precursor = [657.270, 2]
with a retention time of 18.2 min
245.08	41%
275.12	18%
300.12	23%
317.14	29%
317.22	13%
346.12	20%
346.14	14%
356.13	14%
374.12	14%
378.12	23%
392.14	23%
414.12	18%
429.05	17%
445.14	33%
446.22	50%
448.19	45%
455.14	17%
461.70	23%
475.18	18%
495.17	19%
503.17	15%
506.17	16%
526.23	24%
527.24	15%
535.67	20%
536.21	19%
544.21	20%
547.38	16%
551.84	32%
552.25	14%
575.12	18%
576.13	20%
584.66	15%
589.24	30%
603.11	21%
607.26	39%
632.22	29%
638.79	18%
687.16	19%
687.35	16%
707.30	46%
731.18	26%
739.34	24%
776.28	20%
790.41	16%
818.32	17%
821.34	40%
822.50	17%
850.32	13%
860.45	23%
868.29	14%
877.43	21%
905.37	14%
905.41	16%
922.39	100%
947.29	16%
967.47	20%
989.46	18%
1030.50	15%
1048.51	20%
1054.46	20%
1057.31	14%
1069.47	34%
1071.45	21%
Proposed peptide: DEFTNTC(cam)PSDK
Estimated confidence: 0.99
Mods: carbamidomethylation on C7
Monoisotopic mass: 1312.5241 Da
Bonds covered: 5 of 10
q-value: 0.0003
Neutral mass: 1312.525 Da
Residues the ladder does not order: D1-E2, T6-C7, P8-K11
Peaks accounted for:
446.22 → y4
707.30 → y6 +TC(cam)
821.34 → y7 +N
922.39 → y8 +T
461.70 → y8^2
1069.47 → y9 +F
245.08 → b2 +DE
392.14 → b3 +F
589.24 → y5-17
905.37 → y8-17
526.23 → y9-18^2
475.18 → b4-18
850.32 → b7-18
300.12 → internal-PSD
317.14 → internal-TNT

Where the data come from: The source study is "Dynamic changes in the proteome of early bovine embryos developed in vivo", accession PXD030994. Source organism: Bos taurus. Enzyme used for proteolysis: trypsin. The peptides were measured on timsTOF Pro.